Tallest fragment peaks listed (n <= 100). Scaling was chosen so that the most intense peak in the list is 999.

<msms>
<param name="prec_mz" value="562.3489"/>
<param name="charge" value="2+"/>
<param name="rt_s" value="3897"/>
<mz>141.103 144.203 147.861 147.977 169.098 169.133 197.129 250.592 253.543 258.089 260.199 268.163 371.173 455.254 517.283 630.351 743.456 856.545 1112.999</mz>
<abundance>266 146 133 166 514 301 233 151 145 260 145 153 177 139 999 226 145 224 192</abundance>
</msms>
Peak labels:
  141.10 a2
  169.10 b2
  169.13 PV-CO internal
  197.13 PV internal
  260.20 y2
  268.16 b3
  517.28 y4
  743.46 y6
  856.55 y7
Matches:
1. APVLLIPC[+57.0215]LK [0.99]
Modified residues: carbamidomethylation on C8; Formula: C53H94N12O12S; Theoretical neutral mass: 1122.6835 Da; Precursor error: -0.2 ppm; Explained intensity: 63%; Bond coverage: 5 of 9; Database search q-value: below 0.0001; Observed mass: 1122.683 Da; Order not shown by the fragments: A1-P2, P7-C8, L9-K10

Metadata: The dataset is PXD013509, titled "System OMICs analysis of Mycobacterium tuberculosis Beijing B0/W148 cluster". The analysed material came from Mycobacterium tuberculosis. Cells grown statically in Middlebrook 7H9 with OADC, bead-beating lysis, SDS/DTT, 1D SDS-PAGE, in-gel trypsin digestion (fractionated or total load), C18 cleanup; nano-LC C18 with Q Exactive HF, data-dependent top-25 HCD. Sample details: material: cells; medium: Middlebrook 7H9 with OADC; extract: whole-cell lysate, in-gel trypsin digest. Peptides were produced with trypsin as the protease.